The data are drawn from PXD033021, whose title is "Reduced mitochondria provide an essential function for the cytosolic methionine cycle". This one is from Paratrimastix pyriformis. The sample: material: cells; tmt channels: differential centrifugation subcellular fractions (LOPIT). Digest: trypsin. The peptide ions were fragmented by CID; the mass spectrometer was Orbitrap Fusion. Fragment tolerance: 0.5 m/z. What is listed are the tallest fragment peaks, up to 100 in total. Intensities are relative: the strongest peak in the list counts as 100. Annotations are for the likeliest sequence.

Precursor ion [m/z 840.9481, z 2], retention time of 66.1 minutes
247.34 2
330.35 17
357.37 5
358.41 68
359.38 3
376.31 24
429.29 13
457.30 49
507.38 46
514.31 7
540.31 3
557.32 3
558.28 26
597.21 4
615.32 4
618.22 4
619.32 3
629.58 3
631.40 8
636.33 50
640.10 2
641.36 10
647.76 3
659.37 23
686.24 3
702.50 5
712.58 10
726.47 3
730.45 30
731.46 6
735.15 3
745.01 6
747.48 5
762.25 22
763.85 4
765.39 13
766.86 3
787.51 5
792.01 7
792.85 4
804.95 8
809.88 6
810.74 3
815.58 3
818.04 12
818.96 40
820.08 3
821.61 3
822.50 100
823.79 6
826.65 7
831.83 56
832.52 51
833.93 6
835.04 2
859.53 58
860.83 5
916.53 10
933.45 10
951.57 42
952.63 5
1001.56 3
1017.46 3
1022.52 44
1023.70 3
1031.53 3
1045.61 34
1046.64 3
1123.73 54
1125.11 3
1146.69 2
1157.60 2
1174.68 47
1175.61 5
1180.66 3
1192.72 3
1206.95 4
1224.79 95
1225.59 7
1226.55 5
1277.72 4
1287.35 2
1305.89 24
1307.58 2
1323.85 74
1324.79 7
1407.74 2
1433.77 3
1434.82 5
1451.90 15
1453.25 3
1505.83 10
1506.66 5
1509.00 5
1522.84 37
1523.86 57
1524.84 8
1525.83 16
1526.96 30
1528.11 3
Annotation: [(376.31, "y1"), (507.38, "y2"), (636.33, "y3"), (765.39, "y4"), (822.50, "y5"), (951.57, "y6"), (1022.52, "y7"), (1123.73, "y8"), (1224.79, "y9"), (1323.85, "y10"), (457.30, "b2"), (558.28, "b3"), (659.37, "b4"), (730.45, "b5"), (859.53, "b6"), (916.53, "b7"), (1045.61, "b8"), (1174.68, "b9"), (747.48, "y4-18"), (933.45, "y6-18"), (540.31, "b3-18"), (641.36, "b4-18"), (712.58, "b5-18"), (1157.60, "b9-17"), (330.35, "a1"), (429.29, "a2"), (631.40, "a4"), (702.50, "a5"), (1146.69, "a9"), (1277.72, "a10"), (358.41, "b1 or y1-18"), (1305.89, "b10 or y10-18"), (831.83, "parent-18^2"), (731.46, "b5 iso1"), (952.63, "y6 iso1"), (1023.70, "y7 iso1"), (1046.64, "b8 iso1"), (1175.61, "b9 iso1"), (1225.59, "y9 iso1"), (1324.79, "y10 iso1")]
Sequence: [+229.1629]-QVTTAEGEEMK[+229.1629] - 0.99
Modifications: a TMT 6/10/11-plex tag on the N-terminus and a TMT 6/10/11-plex tag on K11 | Molecular formula: C65[13C]8H123N15[15N]2O25S | Calculated mass: 1679.8806 Da | Precursor mass error: +0.6 ppm | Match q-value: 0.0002 | From protein: Rho-related protein racB (PAPYR_7074, A0ABQ8UFD9) | Measured neutral mass: 1679.882 Da